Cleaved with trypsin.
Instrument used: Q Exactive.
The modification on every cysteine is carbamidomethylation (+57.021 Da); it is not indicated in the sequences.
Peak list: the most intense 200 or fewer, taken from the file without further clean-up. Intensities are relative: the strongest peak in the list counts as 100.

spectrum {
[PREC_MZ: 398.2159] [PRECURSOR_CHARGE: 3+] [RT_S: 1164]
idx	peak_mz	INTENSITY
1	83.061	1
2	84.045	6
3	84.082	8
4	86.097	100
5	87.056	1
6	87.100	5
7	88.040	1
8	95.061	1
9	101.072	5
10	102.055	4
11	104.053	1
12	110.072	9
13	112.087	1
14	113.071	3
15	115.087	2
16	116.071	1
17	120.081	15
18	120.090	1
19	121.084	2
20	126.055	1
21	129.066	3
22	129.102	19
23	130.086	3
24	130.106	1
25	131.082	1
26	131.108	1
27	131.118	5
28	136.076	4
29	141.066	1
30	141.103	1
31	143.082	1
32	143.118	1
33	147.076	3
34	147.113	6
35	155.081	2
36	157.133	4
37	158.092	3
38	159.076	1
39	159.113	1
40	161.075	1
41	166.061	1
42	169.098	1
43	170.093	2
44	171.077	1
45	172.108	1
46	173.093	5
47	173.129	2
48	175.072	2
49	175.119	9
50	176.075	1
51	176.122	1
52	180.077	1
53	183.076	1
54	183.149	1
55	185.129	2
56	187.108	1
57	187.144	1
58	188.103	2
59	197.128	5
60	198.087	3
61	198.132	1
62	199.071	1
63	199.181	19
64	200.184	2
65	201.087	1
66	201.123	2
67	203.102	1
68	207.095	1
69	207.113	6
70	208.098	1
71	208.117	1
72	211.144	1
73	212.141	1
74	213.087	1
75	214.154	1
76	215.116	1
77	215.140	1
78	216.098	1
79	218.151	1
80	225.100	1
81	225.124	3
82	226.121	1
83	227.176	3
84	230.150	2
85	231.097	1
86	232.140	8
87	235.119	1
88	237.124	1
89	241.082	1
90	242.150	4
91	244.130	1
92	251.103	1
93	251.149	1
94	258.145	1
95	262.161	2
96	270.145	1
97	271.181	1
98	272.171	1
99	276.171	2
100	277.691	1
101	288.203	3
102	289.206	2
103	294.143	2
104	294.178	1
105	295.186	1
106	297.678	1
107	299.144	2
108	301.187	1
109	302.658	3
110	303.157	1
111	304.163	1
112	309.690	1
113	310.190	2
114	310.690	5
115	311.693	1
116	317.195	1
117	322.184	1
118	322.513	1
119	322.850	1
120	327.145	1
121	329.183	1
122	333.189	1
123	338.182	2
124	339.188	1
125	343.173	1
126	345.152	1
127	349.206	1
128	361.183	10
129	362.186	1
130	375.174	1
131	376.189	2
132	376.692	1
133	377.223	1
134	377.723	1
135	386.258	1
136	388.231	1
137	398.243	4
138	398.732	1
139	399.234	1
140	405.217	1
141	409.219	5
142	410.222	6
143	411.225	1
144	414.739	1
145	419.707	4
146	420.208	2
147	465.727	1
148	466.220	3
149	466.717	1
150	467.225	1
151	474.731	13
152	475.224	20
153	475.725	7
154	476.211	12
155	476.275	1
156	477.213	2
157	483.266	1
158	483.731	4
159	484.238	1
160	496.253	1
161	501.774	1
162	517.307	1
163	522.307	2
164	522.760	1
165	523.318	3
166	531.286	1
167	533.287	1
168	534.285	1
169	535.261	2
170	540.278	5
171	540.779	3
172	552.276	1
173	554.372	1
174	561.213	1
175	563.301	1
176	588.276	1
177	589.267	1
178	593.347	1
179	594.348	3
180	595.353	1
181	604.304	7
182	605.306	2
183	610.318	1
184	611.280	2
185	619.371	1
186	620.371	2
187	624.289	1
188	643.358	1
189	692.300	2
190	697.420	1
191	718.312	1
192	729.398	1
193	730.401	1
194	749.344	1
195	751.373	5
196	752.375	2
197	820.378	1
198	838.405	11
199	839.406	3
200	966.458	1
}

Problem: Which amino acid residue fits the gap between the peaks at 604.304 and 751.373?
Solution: The gap is 147.069, which matches phenylalanine (F), residue mass 147.068.

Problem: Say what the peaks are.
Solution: imm(E-18) (84.05) | imm(K-17) (84.08) | imm(L/I) (86.10) | imm(L/I) 13C (87.10) | imm(D) (88.04) | imm(Q) (101.07) | imm(E) (102.06) | imm(R-17) (112.09) | imm(F) (120.08) | imm(F) 13C (121.08) | y1-17 (158.09) | y1 (175.12) | y1 13C (176.12) | internal QS-28 (188.10) | internal QS-18 (198.09) | a2 (199.18) | a2 13C (200.18) | internal IQ-28 (214.15) | y2-17 (215.12) | internal QS (216.10) | b2 (227.18) | y2 (232.14) | internal IQ (242.15) | internal KD (244.13) | internal FK (276.17) | y5-17^2 (294.14) | y5^2 (302.66) | y5^2 13C (303.16) | internal IQS (329.18) | y3-18 (343.17) | y3 (361.18) | y3 13C (362.19) | y6^2 (376.19) | y6^2 13C (376.69) | y7^2 (419.71) | y7^2 13C (420.21) | y8-18^2 (474.73) | y8-17^2 (475.22) | y8-17^2 13C (475.73) | y4 (476.21) | y4 13C (477.21) | y8^2 (483.73) | y9^2 (540.28) | y9^2 13C (540.78) | y5 (604.30) | y5 13C (605.31) | y6 (751.37) | y6 13C (752.38) | y7 (838.41) | y7 13C (839.41) | y8 (966.46)

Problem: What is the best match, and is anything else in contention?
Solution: IIQSFKDEGR, probability 0.99

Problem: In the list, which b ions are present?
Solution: b2.

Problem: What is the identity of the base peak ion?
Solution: Peak at m/z 86.097, assigned imm(L/I): the immonium ion of leucine or isoleucine.